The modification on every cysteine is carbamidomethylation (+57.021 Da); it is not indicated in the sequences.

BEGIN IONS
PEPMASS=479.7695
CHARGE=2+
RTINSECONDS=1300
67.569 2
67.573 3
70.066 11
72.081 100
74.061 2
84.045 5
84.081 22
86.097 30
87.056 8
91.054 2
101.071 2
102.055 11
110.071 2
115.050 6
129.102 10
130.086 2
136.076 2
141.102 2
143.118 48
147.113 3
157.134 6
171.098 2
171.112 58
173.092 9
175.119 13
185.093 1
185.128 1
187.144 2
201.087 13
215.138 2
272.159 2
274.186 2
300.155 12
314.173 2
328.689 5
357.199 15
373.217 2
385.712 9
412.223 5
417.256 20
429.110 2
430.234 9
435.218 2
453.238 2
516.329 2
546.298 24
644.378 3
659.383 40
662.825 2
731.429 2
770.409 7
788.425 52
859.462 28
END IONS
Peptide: VAELEK[GG]R
Estimated probability: 99%
Mods: a diglycine remnant of ubiquitin on K6; Formula: C40H71N13O14; Calculated mass: 957.5243 Da; Precursor error: +0.1 ppm; Matched intensity: 78%; Bond coverage: 6 of 6; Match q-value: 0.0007; From protein: Dynactin subunit 2 (Dctn2, Q99KJ8); Location: 225-231; Species: Mus musculus; Order taken from the database: none
Fragment assignments: 72.081 imm(V); 84.045 imm(E-H2O); 86.097 imm(L/I); 102.055 imm(E); 143.118 a2; 171.112 b2; 173.092 AE-CO internal; 175.119 y1; 201.087 AE internal; 272.159 a3; 300.155 b3; 314.173 AEL internal; 385.712 y5-H2O²⁺; 417.256 y2; 430.234 y6²⁺; 546.298 y3; 659.383 y4; 770.409 y5-H2O; 788.425 y5; 859.462 y6

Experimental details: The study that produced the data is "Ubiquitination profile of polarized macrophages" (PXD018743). Source species: Mus musculus. Conditions of this sample: material: macrophages; treatment: vehicle (PBS); extract: K-ε-GG ubiquitin remnant peptide enrichment. Enzyme used for proteolysis: trypsin. Spectra were acquired by HCD fragmentation; the instrument was Q Exactive.